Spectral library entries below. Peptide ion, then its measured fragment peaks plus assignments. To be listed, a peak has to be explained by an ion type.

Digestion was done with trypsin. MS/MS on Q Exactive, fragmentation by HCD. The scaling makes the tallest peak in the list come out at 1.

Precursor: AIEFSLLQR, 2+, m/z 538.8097
moz = 84.045 height = 0.024 label = imm(E-H2O)
moz = 86.097 height = 0.667 label = imm(L/I)
moz = 102.055 height = 0.058 label = imm(E)
moz = 112.087 height = 0.012 label = imm(R-NH3)
moz = 120.081 height = 0.058 label = imm(F)
moz = 157.133 height = 1.000 label = a2+
moz = 158.092 height = 0.015 label = y1-NH3+
moz = 173.128 height = 0.020 label = internal SL-CO
moz = 175.119 height = 0.127 label = y1+
moz = 185.128 height = 0.405 label = b2+
moz = 201.123 height = 0.015 label = internal SL
moz = 215.139 height = 0.023 label = internal IE-CO
moz = 242.150 height = 0.013 label = internal LQ
moz = 243.134 height = 0.029 label = internal IE
moz = 249.123 height = 0.051 label = internal EF-CO
moz = 259.108 height = 0.019 label = internal EF-H2O
moz = 277.118 height = 0.012 label = internal EF
moz = 286.151 height = 0.040 label = y2-NH3+
moz = 303.177 height = 0.082 label = y2+
moz = 314.171 height = 0.070 label = b3+
moz = 346.140 height = 0.028 label = internal EFS-H2O
moz = 364.150 height = 0.011 label = internal EFS
moz = 399.235 height = 0.026 label = y3-NH3+
moz = 416.261 height = 0.128 label = y3+
moz = 529.346 height = 0.065 label = y4+
moz = 616.378 height = 0.213 label = y5+
moz = 763.446 height = 0.265 label = y6+
moz = 774.434 height = 0.011 label = b7+
moz = 775.439 height = 0.012 label = b7+ isotope
moz = 874.477 height = 0.046 label = y7-H2O+
moz = 892.488 height = 0.382 label = y7+
ID confidence: 0.99

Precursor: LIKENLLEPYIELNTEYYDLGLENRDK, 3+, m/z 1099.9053
moz = 227.175 height = 0.168 label = b2+
moz = 228.134 height = 0.132 label = internal NL
moz = 233.128 height = 0.263 label = internal PY-CO
moz = 243.134 height = 0.184 label = internal LE
moz = 244.092 height = 0.100 label = internal EN
moz = 261.123 height = 0.354 label = internal PY
moz = 339.167 height = 0.098 label = internal ENL-H2O
moz = 341.218 height = 0.114 label = internal NLL
moz = 357.177 height = 0.223 label = internal ENL
moz = 374.208 height = 0.177 label = internal PYI
moz = 466.303 height = 0.103 label = b4-H2O+
moz = 470.262 height = 0.137 label = internal ENLL
moz = 472.762 height = 0.223 label = y8++
moz = 484.313 height = 0.307 label = b4+
moz = 485.272 height = 0.173 label = internal IKEN
moz = 503.250 height = 0.375 label = internal LEPY
moz = 532.284 height = 0.300 label = y4+
moz = 581.329 height = 0.139 label = b5-NH3+
moz = 598.358 height = 0.375 label = b5+
moz = 616.334 height = 0.160 label = internal PYIEL
moz = 661.328 height = 0.187 label = y5+
moz = 693.337 height = 0.138 label = y11++
moz = 711.440 height = 0.328 label = b6+
moz = 730.374 height = 0.096 label = internal PYIELN
moz = 774.408 height = 0.110 label = y6+
moz = 813.415 height = 0.095 label = y7-H2O+
moz = 824.522 height = 0.170 label = b7+
moz = 831.432 height = 0.589 label = y7+
moz = 944.516 height = 0.674 label = y8+
moz = 953.568 height = 0.509 label = b8+
moz = 1024.510 height = 0.130 label = y25+++
moz = 1059.542 height = 0.413 label = y9+
moz = 1164.066 height = 0.110 label = y19-H2O++
moz = 1173.069 height = 0.534 label = y19++
moz = 1173.571 height = 1.000 label = y19++ isotope
moz = 1213.686 height = 0.145 label = b10+
moz = 1222.607 height = 0.542 label = y10+
moz = 1228.582 height = 0.119 label = y20-H2O++
moz = 1229.085 height = 0.201 label = y20-NH3++
moz = 1237.591 height = 0.225 label = y20++
moz = 1294.132 height = 0.125 label = y21++
moz = 1294.636 height = 0.263 label = y21++ isotope
moz = 1385.671 height = 0.548 label = y11+
moz = 1455.817 height = 0.106 label = b12+
moz = 1514.711 height = 0.305 label = y12+
moz = 1615.758 height = 0.279 label = y13+
moz = 1712.780 height = 0.147 label = y14-NH3+
moz = 1729.803 height = 0.429 label = y14+
moz = 1842.887 height = 0.207 label = y15+
moz = 1971.929 height = 0.223 label = y16+
moz = 2345.126 height = 0.170 label = y19+
ID confidence: 0.99